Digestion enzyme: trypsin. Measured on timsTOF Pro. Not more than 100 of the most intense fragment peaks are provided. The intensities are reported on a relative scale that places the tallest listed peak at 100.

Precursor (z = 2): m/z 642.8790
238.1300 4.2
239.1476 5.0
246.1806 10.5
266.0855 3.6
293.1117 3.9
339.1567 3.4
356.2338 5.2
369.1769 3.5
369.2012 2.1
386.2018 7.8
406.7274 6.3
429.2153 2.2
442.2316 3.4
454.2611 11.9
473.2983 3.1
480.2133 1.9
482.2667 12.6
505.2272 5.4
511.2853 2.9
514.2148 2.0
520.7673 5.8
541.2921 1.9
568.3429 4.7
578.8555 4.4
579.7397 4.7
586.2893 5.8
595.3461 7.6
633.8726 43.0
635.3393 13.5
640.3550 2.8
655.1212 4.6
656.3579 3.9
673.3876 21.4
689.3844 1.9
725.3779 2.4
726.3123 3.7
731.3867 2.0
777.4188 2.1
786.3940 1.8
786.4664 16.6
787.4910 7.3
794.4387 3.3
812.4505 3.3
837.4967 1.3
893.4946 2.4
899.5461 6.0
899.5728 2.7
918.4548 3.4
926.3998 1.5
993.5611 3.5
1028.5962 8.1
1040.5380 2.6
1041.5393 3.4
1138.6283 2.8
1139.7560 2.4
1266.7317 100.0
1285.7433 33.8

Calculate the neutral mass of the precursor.
1283.743 Da, from (m/z − 1.00728) × 2.

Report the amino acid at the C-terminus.
Lysine, symbol K.

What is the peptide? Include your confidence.
QKEIIAEVQVK [0.99]

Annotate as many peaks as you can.
633.8726 → parent-H2O++
673.3876 → y6
786.4664 → y7
482.2667 → b4-NH3
246.1806 → y2
1028.5962 → y9
386.2018 → b3
595.3461 → b5-NH3
406.7274 → b7++
899.5461 → y8
239.1476 → b2-H2O
578.8555 → y10++
656.3579 → y6-NH3
369.1769 → b3-NH3
794.4387 → b7-H2O
812.4505 → b7
511.2853 → b9-H2O++
1138.6283 → b10
893.4946 → b8-H2O